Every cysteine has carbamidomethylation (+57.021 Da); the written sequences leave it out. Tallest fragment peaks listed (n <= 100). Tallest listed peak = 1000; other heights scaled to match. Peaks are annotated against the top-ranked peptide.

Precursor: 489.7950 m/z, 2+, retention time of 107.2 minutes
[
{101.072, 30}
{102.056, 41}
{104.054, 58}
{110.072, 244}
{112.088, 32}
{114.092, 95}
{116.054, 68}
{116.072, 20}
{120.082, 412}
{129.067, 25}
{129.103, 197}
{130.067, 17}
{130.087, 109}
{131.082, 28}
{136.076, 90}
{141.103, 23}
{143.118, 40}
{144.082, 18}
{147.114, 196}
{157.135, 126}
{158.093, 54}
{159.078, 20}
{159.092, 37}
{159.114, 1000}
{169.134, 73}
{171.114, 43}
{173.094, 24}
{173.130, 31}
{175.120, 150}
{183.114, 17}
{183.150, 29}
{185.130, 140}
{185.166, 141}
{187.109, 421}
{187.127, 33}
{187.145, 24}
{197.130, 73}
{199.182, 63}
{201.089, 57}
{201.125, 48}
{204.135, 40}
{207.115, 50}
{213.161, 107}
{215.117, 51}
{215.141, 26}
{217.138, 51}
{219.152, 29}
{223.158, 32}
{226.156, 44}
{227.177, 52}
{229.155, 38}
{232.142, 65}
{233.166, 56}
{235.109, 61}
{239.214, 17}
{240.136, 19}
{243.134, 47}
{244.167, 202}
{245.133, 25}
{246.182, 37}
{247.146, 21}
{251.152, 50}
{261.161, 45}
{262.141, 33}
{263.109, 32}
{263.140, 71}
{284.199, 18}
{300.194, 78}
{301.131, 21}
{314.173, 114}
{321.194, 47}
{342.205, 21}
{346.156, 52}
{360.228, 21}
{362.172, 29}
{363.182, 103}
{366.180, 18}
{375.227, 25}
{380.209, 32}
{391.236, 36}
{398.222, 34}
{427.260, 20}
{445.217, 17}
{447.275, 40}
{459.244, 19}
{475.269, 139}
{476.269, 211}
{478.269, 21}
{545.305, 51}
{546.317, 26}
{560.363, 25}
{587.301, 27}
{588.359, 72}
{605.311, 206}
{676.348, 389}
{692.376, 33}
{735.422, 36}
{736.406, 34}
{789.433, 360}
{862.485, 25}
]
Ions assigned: 147.114 -> y1 +K, 244.167 -> y2 +P, 391.236 -> y3 +F, 321.194 -> y5^2 +HL, 475.269 -> b4, 588.359 -> b5 +L, 735.422 -> b6 +F, 129.103 -> y1-H2O, 130.087 -> y1-NH3, 226.156 -> y2-H2O, 207.115 -> b2-H2O, 197.130 -> a2, 447.275 -> a4, 560.363 -> a5, 398.222 -> internal-HLF, 101.072 -> imm(Q), 110.072 -> imm(H), 120.082 -> imm(F)
Sequence: (pyro)-QIIHLFPK
Estimated probability: 99%
Chemical formula: C49H75N11O10
Monoisotopic mass: 977.5698 Da
Explained intensity: 25%
Cleavages seen: 5 of 7
Organism: Candida albicans
Neutral mass: 977.575 Da
Order taken from the database: Q1-I3
Likely co-fragmented peptide: SVLAELMGR, 2+, precursor 488.27. Ions: 175.120 -> y1, 187.109 -> b2, 232.142 -> y2, 300.194 -> b3, 363.182 -> y3, 476.269 -> y4, 605.311 -> y5, 676.348 -> y6, 789.433 -> y7

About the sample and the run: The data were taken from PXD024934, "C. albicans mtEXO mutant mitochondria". The sample was prepared from Candida albicans. Conditions of this sample: material: isolated mitochondria; extract: FASP trypsin digest. The protease used was trypsin. MS2 spectra: HCD, acquired on LTQ Orbitrap Elite.